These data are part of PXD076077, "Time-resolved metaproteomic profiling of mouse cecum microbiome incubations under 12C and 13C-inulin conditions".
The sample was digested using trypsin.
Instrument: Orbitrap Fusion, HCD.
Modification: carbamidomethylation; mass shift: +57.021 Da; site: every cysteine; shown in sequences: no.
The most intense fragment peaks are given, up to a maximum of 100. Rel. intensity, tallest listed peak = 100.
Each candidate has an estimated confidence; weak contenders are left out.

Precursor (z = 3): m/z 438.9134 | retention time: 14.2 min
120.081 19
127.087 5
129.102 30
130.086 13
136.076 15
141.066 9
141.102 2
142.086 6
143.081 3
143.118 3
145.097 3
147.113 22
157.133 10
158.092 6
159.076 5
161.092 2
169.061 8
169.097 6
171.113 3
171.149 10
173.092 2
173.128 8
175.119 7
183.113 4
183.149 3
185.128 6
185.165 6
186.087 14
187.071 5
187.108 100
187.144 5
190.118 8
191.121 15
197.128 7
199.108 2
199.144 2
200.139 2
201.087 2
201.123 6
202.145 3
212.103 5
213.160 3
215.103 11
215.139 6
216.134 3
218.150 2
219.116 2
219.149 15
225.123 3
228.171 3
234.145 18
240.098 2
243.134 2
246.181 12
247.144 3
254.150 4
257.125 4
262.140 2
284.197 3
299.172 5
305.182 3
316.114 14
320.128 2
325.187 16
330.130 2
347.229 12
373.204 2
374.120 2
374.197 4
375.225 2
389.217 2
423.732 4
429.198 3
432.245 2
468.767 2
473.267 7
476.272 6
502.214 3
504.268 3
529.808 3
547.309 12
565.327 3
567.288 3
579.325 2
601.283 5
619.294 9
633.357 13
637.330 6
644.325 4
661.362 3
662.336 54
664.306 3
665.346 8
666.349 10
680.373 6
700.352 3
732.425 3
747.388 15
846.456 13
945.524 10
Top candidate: ANAIVVKDEEVK
Confidence: near certain
Other contenders: none
Elemental formula: C57H99N15O20
Matched intensity: 27%
Observed mass: 1313.718 Da
Explained peaks: y1-18 at 129.10 | y1 at 147.11 | y6 at 747.39 | b2 at 186.09 | y1-17 at 130.09 | y7 at 846.46 | y2 at 246.18 | y8 at 945.52 | y5 at 619.29 | b2-17 at 169.06 | y8^2+ at 473.27 | a2 at 158.09 | y5-18 at 601.28 | NAI internal at 299.17 | y7^2+ at 423.73 | y6^2+ at 374.20 | b3 at 257.13 | y4 at 504.27 | y10^2+ at 565.33 | y9^2+ at 529.81 | AIV internal at 284.20 | KDEE internal at 502.21 | y2-18 at 228.17 | DEE internal at 374.12 | y3 at 375.23 | b3-17 at 240.10